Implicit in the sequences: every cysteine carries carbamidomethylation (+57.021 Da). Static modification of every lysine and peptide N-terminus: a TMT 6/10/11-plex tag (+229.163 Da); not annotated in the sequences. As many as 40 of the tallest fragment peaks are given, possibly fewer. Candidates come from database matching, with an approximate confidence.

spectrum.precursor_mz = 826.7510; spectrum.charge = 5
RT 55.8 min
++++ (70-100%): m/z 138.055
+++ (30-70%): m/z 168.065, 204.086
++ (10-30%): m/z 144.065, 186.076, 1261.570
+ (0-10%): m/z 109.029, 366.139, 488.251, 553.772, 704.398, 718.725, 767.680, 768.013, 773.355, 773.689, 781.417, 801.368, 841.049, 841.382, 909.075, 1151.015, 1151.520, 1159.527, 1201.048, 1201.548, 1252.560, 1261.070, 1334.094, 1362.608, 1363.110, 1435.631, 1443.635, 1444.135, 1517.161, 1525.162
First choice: no peptide assigned
Observed mass: 4128.719 Da

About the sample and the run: This sample is of Mus musculus origin. Lysis in urea, Lys-C/trypsin digestion, TMT10plex labelling, pooled, basic pH reverse-phase fractionation into 18 fractions, nanoLC-MS/MS on Q Exactive Plus, data-dependent acquisition. The sample: material: primary lung fibroblasts; tmt channels: control, hypoosmotic, hyperosmotic, low temperature, high temperature (duplicates) mixed in one run. Digestion of the proteins employed trypsin. The spectra were recorded with HCD fragmentation.